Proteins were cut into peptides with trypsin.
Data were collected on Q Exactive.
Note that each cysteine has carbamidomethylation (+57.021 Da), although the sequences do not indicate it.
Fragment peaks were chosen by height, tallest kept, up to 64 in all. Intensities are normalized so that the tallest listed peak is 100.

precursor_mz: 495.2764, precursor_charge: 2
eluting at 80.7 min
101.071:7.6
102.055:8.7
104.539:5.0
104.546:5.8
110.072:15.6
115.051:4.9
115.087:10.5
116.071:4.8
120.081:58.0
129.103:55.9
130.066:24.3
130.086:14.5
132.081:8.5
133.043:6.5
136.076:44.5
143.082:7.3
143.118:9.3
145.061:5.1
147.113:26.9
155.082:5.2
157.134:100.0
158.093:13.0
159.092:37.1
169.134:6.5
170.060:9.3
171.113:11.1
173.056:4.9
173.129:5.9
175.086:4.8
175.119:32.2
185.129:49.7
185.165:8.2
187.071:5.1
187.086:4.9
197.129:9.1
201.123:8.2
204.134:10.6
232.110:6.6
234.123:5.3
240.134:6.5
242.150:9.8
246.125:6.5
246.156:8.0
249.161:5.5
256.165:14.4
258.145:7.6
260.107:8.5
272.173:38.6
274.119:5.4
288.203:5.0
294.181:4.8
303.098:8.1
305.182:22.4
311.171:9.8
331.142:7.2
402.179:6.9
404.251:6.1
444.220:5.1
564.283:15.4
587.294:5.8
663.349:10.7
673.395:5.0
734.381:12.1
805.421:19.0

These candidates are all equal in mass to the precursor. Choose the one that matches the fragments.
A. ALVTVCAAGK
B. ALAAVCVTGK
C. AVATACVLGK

B (ALAAVCVTGK). How many b and y ions does each candidate match? 4 for A, 10 for B and 4 for C.

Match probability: 99%
What each peak is:
147.11: y1
204.13: y2
305.18: y3
404.25: y4
564.28: y5
663.35: y6
734.38: y7
805.42: y8
185.13: b2
256.17: b3
129.10: y1-H2O
130.09: y1-NH3
157.13: a2
240.13: internal-VTG-H2O
242.15: internal-AAV
258.15: internal-VTG
331.14: internal-AVC
402.18: internal-AAVC
133.04: Imm-C(cam)